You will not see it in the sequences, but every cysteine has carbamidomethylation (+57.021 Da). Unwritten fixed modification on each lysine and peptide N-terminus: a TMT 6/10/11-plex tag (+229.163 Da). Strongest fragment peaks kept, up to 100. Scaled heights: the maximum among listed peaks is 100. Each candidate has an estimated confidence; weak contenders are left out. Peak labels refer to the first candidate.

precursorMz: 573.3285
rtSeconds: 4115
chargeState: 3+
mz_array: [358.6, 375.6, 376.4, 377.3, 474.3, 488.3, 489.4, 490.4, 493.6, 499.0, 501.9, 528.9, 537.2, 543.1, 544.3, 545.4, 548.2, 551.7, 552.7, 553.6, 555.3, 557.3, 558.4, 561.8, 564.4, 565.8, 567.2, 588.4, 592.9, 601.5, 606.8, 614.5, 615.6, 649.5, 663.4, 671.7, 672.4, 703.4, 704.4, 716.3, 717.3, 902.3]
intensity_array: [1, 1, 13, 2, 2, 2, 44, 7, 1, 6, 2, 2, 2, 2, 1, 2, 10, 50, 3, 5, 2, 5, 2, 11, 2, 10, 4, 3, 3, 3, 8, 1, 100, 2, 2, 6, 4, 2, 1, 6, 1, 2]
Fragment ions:
| m/z | ion |
|---|---|
| 376.4 | y1 |
| 377.3 | y1 isotope |
| 489.4 | y2 |
| 490.4 | y2 isotope |
| 551.7 | y8(2+) |
| 565.8 | b8(2+) |
| 588.4 | y3 |
| 615.6 | b9(2+) |
| 671.7 | b10(2+) |
| 716.3 | b4 |
| 717.3 | b4 isotope |
Best match: NCLVGENNVLK [high]
Mods: only the fixed ones | Molecular formula: C68[13C]8H130N18[15N]2O22S | Theoretical neutral mass: 1716.9598 Da | Precursor mass error: +2.2 ppm | Share of listed intensity explained: 71% | Cleavages seen: 5 of 10 | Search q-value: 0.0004 | Protein match: Tyrosine-protein kinase Fer (FER, P16591) | Position in protein: 689-699 | Measured neutral mass: 1716.964 Da | Residues the ladder does not order: N1-L3, G5-N8

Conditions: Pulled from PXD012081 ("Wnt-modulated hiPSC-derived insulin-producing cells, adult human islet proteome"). This one is from Homo sapiens. Experimental condition: run type: fraction series; material: hiPSC-derived pancreatic endocrine cells and adult pancreatic islets (mixed in TMT pool); extract: basic pH reversed-phase peptide fraction. Protease used: trypsin. Acquired on Orbitrap Fusion with CID. Expect fragment mass errors of up to 0.5 m/z.